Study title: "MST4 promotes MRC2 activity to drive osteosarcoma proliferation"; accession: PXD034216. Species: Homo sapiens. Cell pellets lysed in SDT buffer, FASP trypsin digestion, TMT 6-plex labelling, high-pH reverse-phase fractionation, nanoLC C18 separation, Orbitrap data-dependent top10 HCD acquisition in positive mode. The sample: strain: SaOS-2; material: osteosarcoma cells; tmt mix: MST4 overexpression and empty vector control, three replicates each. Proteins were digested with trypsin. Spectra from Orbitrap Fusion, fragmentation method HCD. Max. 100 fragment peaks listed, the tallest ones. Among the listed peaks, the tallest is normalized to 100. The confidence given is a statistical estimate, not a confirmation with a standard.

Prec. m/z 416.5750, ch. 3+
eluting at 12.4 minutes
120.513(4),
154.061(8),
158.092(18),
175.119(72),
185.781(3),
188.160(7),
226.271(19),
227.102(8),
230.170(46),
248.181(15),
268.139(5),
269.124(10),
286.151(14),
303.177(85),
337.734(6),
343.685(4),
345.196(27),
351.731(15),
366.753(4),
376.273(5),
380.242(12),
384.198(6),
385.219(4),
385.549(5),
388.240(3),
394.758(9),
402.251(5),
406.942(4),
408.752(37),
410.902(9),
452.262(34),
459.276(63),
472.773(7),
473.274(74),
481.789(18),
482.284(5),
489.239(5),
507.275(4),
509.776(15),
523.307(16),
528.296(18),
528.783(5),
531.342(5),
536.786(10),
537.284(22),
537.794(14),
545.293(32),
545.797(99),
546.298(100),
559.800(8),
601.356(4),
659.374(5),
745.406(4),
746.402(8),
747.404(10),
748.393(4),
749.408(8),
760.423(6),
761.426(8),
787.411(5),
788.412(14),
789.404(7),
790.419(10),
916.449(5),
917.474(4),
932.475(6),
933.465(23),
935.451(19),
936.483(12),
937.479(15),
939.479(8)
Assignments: 158.092 (y1-NH3), 175.119 (y1), 230.170 (tag ion), 286.151 (y2-NH3), 303.177 (y2), 345.196 (b1), 351.731 (b2++), 380.242 (b3++), 408.752 (b4++), 410.902 (parent-NH3+++), 452.262 (y6++), 473.274 (b5++), 489.239 (y4), 528.296 (b6-H2O++), 528.783 (b6-NH3++)
Match: (+229.16)-DK(+229.16)GGEQR
Assignment confidence: 99%
Formula: C46[13C]8H92N14[15N]2O17
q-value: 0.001
Protein's organism: Homo sapiens